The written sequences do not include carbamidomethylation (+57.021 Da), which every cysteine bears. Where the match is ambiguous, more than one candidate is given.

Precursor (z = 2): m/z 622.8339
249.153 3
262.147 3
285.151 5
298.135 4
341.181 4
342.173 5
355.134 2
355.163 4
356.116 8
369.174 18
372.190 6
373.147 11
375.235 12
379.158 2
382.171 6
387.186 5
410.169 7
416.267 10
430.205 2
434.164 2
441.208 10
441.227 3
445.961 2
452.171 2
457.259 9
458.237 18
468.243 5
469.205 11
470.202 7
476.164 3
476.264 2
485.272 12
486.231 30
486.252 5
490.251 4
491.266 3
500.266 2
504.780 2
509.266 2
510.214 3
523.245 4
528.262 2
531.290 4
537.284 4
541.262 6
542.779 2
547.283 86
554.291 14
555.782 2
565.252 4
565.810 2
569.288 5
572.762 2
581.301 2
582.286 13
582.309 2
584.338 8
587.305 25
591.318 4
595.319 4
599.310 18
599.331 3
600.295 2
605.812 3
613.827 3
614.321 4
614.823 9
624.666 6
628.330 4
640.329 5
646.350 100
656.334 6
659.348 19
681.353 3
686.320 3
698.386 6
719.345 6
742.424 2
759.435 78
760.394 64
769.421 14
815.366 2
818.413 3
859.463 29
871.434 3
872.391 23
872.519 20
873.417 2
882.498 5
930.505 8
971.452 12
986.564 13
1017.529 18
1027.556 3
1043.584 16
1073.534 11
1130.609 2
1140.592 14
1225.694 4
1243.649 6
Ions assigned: y3+ +ISR (375.24); y5+ +GD (547.28); y6+ +V (646.35); y7+ +L (759.44); y8+ +L (872.52); y9+ +N (986.56); y10+ +G (1043.58); y11+ +S (1130.61); y11++ (565.81); b4+ (373.15); b5+ +L (486.23); b6+ +L (599.31); b7+ +V (698.39); y9-NH3++ (485.27); b4-H2O+ (355.13); b4-NH3+ (356.12); b5-NH3+ (469.21); b6-H2O+ (581.30); b6-NH3+ (582.29); b7-NH3+ (681.35); a5+ (458.24); prec-H2O++ (613.83); prec-NH3++ (614.32); internal-SGNL (372.19)
Best candidate: NSGNLLVGDISR
Assignment confidence: secure, 99%
PTMs: none | Mass error: +0.9 ppm | Backbone bonds with an ion: 8 of 11 | Source protein: Vitamin B12 receptor (CCNA_01826, A0A0H3C7I0) | Organism: Caulobacter vibrioides | Neutral mass: 1243.653 Da | Specificity: one end was not made by the enzyme | Stretches of unproven order: G8-D9, I10-R12

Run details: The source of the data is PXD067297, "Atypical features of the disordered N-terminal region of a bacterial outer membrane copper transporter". Sampled organism(s): Caulobacter vibrioides NA1000. The proteins had been digested by trypsin. Which instrument? timsTOF Pro.